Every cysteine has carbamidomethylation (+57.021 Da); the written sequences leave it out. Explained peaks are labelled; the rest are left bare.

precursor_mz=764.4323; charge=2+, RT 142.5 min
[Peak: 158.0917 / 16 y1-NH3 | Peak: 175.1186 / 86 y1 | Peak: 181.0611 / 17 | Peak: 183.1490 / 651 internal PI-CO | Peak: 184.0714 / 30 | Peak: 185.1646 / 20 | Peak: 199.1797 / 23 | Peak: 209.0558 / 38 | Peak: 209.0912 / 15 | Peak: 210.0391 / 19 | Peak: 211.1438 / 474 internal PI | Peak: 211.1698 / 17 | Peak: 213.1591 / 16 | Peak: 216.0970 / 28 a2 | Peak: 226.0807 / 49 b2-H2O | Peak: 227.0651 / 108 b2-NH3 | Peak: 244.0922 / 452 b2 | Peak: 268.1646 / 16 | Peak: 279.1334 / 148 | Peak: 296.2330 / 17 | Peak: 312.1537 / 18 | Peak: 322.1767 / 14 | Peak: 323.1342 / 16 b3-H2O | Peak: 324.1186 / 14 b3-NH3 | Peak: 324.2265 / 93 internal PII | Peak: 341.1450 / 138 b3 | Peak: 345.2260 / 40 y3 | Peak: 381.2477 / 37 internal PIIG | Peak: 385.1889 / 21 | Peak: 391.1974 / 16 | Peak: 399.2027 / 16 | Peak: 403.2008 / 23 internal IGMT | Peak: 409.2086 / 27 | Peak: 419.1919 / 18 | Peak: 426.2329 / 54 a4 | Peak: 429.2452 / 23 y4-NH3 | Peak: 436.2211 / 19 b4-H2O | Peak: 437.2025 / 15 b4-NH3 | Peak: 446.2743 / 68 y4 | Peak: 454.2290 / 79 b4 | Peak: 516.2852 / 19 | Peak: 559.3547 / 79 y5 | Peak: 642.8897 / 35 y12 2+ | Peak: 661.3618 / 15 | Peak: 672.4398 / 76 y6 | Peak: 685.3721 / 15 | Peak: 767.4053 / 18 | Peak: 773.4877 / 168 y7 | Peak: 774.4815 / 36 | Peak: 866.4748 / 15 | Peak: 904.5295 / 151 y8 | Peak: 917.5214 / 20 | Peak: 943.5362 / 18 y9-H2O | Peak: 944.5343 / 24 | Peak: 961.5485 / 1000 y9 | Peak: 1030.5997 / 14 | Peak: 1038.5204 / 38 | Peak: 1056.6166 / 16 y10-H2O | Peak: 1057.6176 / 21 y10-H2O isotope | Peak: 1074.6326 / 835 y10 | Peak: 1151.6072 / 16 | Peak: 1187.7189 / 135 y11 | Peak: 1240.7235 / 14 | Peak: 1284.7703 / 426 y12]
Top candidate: DQPIIGMTLLTGLR 0.99
Modified residues: none
Theoretical neutral mass: 1526.8490 Da
Error: +0.7 ppm
Share of listed intensity explained: 88%
Protein match: DUF2147 domain-containing protein (Rmet_3075, Q1LIS9)
Position in protein: 85-98
Taxon: Cupriavidus metallidurans
Measured neutral mass: 1526.850 Da

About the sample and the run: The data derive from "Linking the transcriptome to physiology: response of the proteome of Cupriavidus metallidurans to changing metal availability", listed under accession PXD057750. Sampled organism(s): Cupriavidus metallidurans CH34. Recorded for this sample: medium: Tris-buffered mineral salt medium with sodium gluconate. Digestion protease: trypsin. Instrument: Orbitrap Exploris 480, HCD.